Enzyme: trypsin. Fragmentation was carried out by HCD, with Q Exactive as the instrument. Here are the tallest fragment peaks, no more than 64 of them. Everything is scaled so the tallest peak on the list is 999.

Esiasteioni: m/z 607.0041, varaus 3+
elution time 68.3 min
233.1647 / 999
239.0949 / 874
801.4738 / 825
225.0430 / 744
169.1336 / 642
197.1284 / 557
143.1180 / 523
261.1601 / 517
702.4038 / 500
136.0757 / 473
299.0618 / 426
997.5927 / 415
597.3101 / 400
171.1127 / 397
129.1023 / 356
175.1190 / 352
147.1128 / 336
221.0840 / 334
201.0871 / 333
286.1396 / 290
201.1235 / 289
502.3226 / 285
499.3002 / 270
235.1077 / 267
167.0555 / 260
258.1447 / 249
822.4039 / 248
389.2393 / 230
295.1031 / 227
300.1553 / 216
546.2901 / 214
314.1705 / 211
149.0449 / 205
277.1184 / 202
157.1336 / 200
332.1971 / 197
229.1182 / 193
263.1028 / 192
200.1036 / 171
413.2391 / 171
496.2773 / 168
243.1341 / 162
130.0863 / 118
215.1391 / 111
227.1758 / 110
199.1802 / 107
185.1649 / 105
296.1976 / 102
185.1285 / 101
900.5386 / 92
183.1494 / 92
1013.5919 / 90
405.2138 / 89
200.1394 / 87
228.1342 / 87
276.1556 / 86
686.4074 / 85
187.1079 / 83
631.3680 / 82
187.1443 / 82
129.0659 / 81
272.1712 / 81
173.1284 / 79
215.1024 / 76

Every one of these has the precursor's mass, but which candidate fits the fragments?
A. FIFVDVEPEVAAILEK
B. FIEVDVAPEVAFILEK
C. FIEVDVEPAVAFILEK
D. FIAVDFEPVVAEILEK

FIAVDFEPVVAEILEK (D). Count of matched b and y ions: 5 for A, 5 for B, 5 for C and 14 for D.

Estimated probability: 0.99
Peaks accounted for: [(129.1023, "y1-H2O"), (130.0863, "y1-NH3"), (147.1128, "y1"), (233.1647, "a2"), (258.1447, "y2-H2O"), (261.1601, "b2"), (276.1556, "y2"), (286.1396, "int AVD"), (296.1976, "int PVV"), (300.1553, "int VAE"), (314.1705, "int AEI"), (332.1971, "b3"), (389.2393, "y3"), (413.2391, "int VAEI"), (496.2773, "int PVVAE"), (499.3002, "y9²⁺"), (502.3226, "y4"), (546.2901, "b5"), (631.3680, "y5"), (702.4038, "y6"), (801.4738, "y7"), (822.4039, "b7"), (900.5386, "y8"), (997.5927, "y9")]